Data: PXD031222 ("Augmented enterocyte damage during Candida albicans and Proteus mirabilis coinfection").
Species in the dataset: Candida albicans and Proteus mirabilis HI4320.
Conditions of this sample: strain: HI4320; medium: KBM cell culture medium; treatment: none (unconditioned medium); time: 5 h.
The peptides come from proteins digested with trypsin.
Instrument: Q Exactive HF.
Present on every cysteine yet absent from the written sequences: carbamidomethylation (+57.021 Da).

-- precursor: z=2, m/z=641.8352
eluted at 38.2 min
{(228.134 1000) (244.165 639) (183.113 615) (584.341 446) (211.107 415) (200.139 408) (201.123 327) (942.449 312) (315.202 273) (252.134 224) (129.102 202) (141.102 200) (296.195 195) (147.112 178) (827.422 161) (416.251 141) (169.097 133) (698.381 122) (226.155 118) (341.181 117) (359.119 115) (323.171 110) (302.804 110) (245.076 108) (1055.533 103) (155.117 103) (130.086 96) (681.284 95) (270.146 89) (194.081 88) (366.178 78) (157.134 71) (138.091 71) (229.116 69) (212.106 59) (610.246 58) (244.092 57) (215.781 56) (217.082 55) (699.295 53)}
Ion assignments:
- b2+, 228.134
- y2+, 244.165
- y6+, 584.341
- b2-NH3+, 211.107
- a2+, 200.139
- internal ID-CO, 201.123
- y9+, 942.449
- y3+, 315.202
- internal PAT-H2O, 252.134
- y1-H2O+, 129.102
- internal PA-CO, 141.102
- y1+, 147.112
- y8+, 827.422
- y4+, 416.251
- internal PA, 169.097
- y7+, 698.381
- y2-H2O+, 226.155
- y7-NH3++, 341.181
- internal DEN, 359.119
- internal DE, 245.076
- y10+, 1055.533
- y1-NH3+, 130.086
- internal PAT, 270.146
- internal ID, 229.116
- internal EN, 244.092
- internal DE-CO, 217.082
Proposed peptide: LNIDENPATAPK
Probability correct: 99%
Elemental formula: C55H91N15O20
Calculated mass: 1281.6565 Da
Mass error: -0.5 ppm
Cleavages seen: 9 of 11
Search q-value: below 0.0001
Protein's organism: Proteus mirabilis
Order taken from the database: L1-N2, P7-A8